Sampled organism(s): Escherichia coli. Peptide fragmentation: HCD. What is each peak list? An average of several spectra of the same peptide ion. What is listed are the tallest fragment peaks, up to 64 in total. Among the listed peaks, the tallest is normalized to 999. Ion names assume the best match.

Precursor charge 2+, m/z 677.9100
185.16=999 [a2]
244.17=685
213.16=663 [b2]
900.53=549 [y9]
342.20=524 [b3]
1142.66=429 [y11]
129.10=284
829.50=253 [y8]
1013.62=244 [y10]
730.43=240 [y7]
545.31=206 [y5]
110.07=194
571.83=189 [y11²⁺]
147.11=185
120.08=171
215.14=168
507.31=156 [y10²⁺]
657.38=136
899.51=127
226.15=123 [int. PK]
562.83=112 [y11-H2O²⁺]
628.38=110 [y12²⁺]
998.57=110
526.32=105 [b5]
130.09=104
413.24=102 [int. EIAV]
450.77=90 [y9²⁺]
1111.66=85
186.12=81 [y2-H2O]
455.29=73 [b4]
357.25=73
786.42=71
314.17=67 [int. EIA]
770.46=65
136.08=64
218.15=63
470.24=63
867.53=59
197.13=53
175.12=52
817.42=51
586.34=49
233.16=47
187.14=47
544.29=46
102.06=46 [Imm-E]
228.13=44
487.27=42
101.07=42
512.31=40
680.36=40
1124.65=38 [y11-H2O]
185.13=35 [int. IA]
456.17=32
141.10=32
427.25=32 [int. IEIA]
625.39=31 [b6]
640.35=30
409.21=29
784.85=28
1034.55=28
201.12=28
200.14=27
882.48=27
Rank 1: VIEIAVKGMLPKG (confident, 99%)
Chemical formula: C62H111N15O16S
Matched intensity: 61%
Bonds covered: 7 of 12
Protein: Large ribosomal subunit protein uL13 (rplM, P0AA10)
Order taken from the database: K7-G8, M9-G13